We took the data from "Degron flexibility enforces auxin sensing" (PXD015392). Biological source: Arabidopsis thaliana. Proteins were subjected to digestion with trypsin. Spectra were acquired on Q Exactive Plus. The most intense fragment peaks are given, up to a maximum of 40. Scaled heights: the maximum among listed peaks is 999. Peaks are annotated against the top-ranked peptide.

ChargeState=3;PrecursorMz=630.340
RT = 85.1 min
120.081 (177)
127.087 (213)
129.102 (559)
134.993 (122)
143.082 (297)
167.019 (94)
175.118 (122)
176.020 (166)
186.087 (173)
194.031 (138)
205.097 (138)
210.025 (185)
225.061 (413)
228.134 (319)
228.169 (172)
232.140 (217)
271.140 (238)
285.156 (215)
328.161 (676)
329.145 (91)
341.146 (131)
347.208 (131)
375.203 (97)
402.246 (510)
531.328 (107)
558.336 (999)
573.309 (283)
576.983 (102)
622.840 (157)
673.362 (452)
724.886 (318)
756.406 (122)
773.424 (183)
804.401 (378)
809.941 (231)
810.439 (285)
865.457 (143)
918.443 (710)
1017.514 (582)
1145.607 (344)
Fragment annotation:
mz,ion
120.081,Imm-F
143.082,b1
175.118,y1
186.087,QG internal
205.097,GF internal
228.134,GLG internal
228.169,VK internal
232.140,y2
271.140,b2
328.161,b3
329.145,DGVG internal
375.203,GLGF internal
402.246,y4
558.336,y6
573.309,y11^2+
622.840,y12^2+
673.362,y7
724.886,y14^2+
804.401,y8
809.941,y16^2+
810.439,y16^2+ isotope
865.457,y17-NH3^2+
918.443,y9
1017.514,y10
1145.607,y11
Peptide: [+43.0058]-VQGLGFVKVNMDGVGIGR
How sure: good, 85%
Lower-ranked matches: something else, speculative, 15%
Mods: carbamylation on the N-terminus | Elemental formula: C82H137N25O24S | Calculated monoisotopic mass: 1887.9989 Da | Bond coverage: 14 of 17 | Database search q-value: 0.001 | Measured neutral mass: 1887.998 Da | Residues the ladder does not order: G5-F6, G13-V14, G15-I16